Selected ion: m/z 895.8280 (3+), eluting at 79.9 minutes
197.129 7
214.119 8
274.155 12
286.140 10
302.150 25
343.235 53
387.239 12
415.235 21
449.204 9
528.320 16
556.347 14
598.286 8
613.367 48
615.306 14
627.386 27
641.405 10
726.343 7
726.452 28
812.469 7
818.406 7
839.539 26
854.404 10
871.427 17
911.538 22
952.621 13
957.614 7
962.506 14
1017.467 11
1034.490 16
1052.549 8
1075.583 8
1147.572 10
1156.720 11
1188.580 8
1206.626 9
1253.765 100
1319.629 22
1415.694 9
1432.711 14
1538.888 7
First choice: TAQSNLGAQYLGDIPGFLLLGGGVPVK (high, 99%)
Modifications: none
Calculated mass: 2684.4538 Da
Explained intensity: 83%
Bonds covered: 13 of 26
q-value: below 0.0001
From protein: Heme-binding protein (GPY51_12575, A0A6L9JT14)
Species: Photorhabdus laumondii
Peaks accounted for:
ion	m/z
y13	1253.765
y3	343.235
y7	613.367
y8	726.452
y13++	627.386
y9	839.539
int(PGF)	302.150
b13	1319.629
int(IPGF)	415.235
b9	871.427
int(PGFLL)	528.320
b10	1034.490
y6	556.347
b14	1432.711
b6	615.306
y10	952.621
b10-NH3	1017.467
y12	1156.720
int(LGD)	286.140
int(PGFLLL)	641.405
b11	1147.572
b9-NH3	854.404
int(YLGD)	449.204
b14-NH3	1415.694
b6-NH3	598.286
int(GGV)	214.119
b8-NH3	726.343
int(VP)	197.129
y16	1538.888

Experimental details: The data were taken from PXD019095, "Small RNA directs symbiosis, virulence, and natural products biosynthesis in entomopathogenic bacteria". The sample originates from Photorhabdus laumondii. Protein cleavage by trypsin. The data come from Q Exactive.